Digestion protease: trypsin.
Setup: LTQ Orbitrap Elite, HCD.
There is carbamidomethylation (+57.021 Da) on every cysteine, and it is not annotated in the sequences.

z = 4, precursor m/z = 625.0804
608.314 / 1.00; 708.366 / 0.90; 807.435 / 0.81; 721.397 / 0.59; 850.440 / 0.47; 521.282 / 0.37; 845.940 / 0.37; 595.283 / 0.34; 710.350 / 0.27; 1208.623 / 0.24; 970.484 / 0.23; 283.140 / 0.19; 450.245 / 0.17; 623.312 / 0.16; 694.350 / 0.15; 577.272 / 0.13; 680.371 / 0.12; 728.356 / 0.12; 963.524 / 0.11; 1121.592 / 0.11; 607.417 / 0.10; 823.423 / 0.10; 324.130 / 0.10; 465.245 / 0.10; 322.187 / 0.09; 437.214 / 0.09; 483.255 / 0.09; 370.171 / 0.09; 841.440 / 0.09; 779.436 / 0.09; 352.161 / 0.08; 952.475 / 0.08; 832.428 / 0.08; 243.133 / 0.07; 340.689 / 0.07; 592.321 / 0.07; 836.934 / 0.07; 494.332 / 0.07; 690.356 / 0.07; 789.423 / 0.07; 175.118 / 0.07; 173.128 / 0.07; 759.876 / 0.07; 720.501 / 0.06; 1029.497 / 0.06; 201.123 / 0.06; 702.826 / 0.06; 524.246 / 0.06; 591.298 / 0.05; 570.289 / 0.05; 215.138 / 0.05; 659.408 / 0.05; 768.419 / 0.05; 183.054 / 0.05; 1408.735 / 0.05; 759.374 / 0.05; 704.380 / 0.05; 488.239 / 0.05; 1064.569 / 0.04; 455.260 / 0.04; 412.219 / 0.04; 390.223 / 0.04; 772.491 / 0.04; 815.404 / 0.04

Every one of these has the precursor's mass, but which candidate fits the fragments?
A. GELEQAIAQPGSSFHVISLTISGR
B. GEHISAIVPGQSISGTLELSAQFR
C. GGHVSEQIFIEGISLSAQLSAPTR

B - GEHISAIVPGQSISGTLELSAQFR. Matched b and y fragment ions: 2 for A, 19 for B and 1 for C.

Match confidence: high
Identified fragments:
  173.128 int. IS-CO
  175.118 y1
  201.123 int. IS
  215.138 int. TL
  243.133 int. LE
  283.140 int. PGQ
  322.187 y2
  324.130 b3
  370.171 int. PGQS
  437.214 b4
  450.245 y3
  483.255 int. PGQSI
  521.282 y4
  524.246 b5
  570.289 int. PGQSIS
  577.272 b6-H2O
  595.283 b6
  608.314 y5
  680.371 a7
  690.356 b7-H2O
  708.366 b7
  721.397 y6
  759.374 b16-NH3++
  759.876 b16-NH3++ isotope
  779.436 a8
  789.423 b8-H2O
  807.435 b8
  832.428 y7-H2O
  836.934 y16-H2O++
  845.940 y16++
  850.440 y7
  963.524 y8
  1064.569 y9
  1121.592 y10
  1208.623 y11
  1408.735 y13